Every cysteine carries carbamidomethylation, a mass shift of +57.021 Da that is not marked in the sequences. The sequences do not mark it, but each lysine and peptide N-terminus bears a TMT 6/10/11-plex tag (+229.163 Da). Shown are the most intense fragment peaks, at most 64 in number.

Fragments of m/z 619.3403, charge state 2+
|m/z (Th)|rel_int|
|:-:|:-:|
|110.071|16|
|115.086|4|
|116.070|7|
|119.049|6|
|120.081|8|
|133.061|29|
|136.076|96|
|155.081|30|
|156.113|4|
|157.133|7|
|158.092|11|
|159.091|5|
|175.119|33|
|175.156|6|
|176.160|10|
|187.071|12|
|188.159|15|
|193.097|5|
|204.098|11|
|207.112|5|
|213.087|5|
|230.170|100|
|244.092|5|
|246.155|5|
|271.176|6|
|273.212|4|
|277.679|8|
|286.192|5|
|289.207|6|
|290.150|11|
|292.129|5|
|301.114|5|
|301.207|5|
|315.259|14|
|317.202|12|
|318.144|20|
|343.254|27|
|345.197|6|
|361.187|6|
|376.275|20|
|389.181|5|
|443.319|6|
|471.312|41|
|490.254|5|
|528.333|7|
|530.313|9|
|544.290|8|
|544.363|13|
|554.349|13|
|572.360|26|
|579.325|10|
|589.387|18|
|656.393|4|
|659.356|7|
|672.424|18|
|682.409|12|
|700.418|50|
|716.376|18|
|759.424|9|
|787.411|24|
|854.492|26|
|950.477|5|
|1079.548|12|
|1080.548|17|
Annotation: 230.170 is tag ion | 136.076 is Imm-Y | 175.119 is y1 | 787.411 is b6 | 716.376 is b5 | 317.202 is b1 | 158.092 is y1-NH3 | 579.325 is y5 | 759.424 is a6 | 530.313 is b3 | 659.356 is b4 | 271.176 is y2-NH3 | 289.207 is a1 | 292.129 is internal-GAY | 950.477 is b7 | 301.114 is internal-NEG
Candidate: SVNEGAYIR 99%
PTMs: only the fixed ones
Calculated mass: 1236.6665 Da
Matched intensity: 37%
Bonds covered: 7 of 8

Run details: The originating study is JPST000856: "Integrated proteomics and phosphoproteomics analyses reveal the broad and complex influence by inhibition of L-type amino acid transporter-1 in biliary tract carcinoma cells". The sample derives from Homo sapiens. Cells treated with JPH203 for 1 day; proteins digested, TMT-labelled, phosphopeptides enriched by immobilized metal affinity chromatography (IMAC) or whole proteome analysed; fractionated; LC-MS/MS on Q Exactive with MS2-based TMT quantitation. Recorded for this sample: strain: KKU-213; material: biliary tract cancer cells; extract: whole proteome. The sample was digested using trypsin. Acquisition instrument: Q Exactive.